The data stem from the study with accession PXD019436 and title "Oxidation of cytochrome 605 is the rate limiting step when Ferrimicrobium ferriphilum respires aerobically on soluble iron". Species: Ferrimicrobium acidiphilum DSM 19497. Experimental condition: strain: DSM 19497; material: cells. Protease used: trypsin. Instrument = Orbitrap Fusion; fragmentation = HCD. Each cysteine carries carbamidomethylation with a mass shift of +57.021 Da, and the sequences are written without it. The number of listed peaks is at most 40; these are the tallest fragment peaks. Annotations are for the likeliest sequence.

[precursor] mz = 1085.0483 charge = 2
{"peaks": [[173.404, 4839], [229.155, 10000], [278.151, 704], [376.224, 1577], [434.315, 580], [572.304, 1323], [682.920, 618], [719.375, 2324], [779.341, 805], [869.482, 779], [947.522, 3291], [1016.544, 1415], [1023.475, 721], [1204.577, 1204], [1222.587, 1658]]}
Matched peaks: 229.16 y2, 376.22 y3, 947.52 y8, 1222.59 b12, 1016.54 y9-H2O, 779.34 b8-H2O, 1204.58 b12-H2O, 572.30 PPTYI internal, 719.38 PPTYIF internal
Candidate: GGTAYFAEQPLSPPTYIFPL
Estimated probability: 0.60
Alternative assignments: nothing close
Neutral mass: 2168.082 Da